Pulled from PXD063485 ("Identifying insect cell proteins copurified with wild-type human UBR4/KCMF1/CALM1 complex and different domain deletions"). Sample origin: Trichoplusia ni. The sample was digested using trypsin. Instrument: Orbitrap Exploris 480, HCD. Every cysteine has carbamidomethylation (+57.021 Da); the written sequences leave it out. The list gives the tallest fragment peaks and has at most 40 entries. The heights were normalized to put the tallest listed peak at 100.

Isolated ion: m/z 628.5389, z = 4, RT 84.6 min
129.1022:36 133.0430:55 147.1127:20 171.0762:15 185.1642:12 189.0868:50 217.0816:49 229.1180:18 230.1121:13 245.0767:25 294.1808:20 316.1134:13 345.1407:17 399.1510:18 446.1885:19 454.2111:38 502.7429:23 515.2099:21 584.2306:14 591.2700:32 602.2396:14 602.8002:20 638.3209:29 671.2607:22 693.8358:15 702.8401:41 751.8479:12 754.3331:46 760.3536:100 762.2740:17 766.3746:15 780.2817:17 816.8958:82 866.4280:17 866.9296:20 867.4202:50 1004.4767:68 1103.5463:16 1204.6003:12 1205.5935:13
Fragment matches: [(129.10, "y1-18"), (133.04, "imm C(cam)"), (147.11, "y1"), (189.09, "a2"), (217.08, "b2"), (229.12, "LD internal"), (230.11, "QT internal"), (245.08, "DE internal"), (294.18, "y2"), (316.11, "DEA internal"), (345.14, "b3"), (446.19, "b4"), (454.21, "y3"), (502.74, "y7^2"), (515.21, "b5-18"), (591.27, "y4"), (602.24, "b6-18"), (602.80, "y9^2"), (638.32, "y10^2"), (693.84, "y11-18^2"), (702.84, "y11^2"), (754.33, "y5"), (760.35, "y12^2"), (762.27, "b7-18"), (780.28, "b7"), (816.90, "y13^2"), (866.43, "y14^2"), (866.93, "y14^2 M+1"), (867.42, "y6"), (1004.48, "y7"), (1103.55, "y8"), (1204.60, "y9"), (1205.59, "y9 M+1")]
Possible peptides: {"SEQTSSCVLDEATVHLYHCFK": "99%"}
Chemical formula: C107H163N29O37S2; Calculated mass: 2510.1206 Da; Mass error: +2.3 ppm; Intensity explained: 90%; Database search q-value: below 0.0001; Species: Trichoplusia ni; Neutral mass: 2510.126 Da; Order taken from the database: S1-E2, S5-C7